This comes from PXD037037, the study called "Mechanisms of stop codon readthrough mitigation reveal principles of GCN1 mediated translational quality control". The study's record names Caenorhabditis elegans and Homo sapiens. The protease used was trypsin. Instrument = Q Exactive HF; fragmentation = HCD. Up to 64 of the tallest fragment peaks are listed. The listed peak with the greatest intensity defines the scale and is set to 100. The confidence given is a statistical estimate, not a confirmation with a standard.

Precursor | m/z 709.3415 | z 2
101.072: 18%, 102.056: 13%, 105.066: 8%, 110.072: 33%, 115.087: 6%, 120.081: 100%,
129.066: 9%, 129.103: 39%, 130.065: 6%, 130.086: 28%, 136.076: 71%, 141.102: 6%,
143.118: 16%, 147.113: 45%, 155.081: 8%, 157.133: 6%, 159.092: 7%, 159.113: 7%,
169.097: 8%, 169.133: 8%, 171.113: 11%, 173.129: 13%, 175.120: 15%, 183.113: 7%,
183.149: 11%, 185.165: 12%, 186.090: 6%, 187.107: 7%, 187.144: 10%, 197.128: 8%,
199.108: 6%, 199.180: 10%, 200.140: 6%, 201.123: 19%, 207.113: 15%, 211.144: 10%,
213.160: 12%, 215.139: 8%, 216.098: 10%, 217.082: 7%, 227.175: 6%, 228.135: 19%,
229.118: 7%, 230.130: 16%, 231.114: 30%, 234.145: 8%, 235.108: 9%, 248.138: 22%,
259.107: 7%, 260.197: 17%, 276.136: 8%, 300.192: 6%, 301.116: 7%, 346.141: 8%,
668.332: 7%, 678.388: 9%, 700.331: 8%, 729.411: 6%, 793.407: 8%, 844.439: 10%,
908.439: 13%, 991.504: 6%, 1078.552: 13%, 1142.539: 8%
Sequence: QFSFDDTM[+15.9949]GILK (prob. 99%)
PTMs: oxidation on M8
Molecular formula: C63H96N14O21S
Theoretical neutral mass: 1416.6595 Da
Backbone bonds with an ion: 6 of 11
Protein: D-2-hydroxyglutarate dehydrogenase, mitochondrial (dhgd-1, G5EE46)
Location: 123-134
Observed mass: 1416.668 Da
Residues whose order the peaks leave open: Q1-F2, S3-F4, T7-I10
Peak labels:
101.072: 18% <a_1+>, 102.056: 13% <?>, 105.066: 8% <?>, 110.072: 33% <?>, 115.087: 6% <?>, 120.081: 100% <immonium F>,
129.066: 9% <?>, 129.103: 39% <y_1-H2O+>, 130.065: 6% <?>, 130.086: 28% <y_1-NH3+>, 136.076: 71% <?>, 141.102: 6% <?>,
143.118: 16% <?>, 147.113: 45% <y_1+>, 155.081: 8% <?>, 157.133: 6% <?>, 159.092: 7% <?>, 159.113: 7% <?>,
169.097: 8% <?>, 169.133: 8% <?>, 171.113: 11% <?>, 173.129: 13% <?>, 175.120: 15% <?>, 183.113: 7% <?>,
183.149: 11% <?>, 185.165: 12% <?>, 186.090: 6% <?>, 187.107: 7% <?>, 187.144: 10% <?>, 197.128: 8% <?>,
199.108: 6% <?>, 199.180: 10% <?>, 200.140: 6% <?>, 201.123: 19% <?>, 207.113: 15% <?>, 211.144: 10% <?>,
213.160: 12% <?>, 215.139: 8% <?>, 216.098: 10% <?>, 217.082: 7% <?>, 227.175: 6% <?>, 228.135: 19% <?>,
229.118: 7% <?>, 230.130: 16% <?>, 231.114: 30% <?>, 234.145: 8% <?>, 235.108: 9% <?>, 248.138: 22% <a_2+>,
259.107: 7% <b_2-NH3+>, 260.197: 17% <y_2+>, 276.136: 8% <b_2+>, 300.192: 6% <?>, 301.116: 7% <?>, 346.141: 8% <b_3-NH3+>,
668.332: 7% <?>, 678.388: 9% <y_6+>, 700.331: 8% <prec-H2O++>, 729.411: 6% <y_7-CH4SO+>, 793.407: 8% <y_7+>, 844.439: 10% <y_8-CH4SO+>,
908.439: 13% <y_8+>, 991.504: 6% <y_9-CH4SO+>, 1078.552: 13% <?>, 1142.539: 8% <y_10+>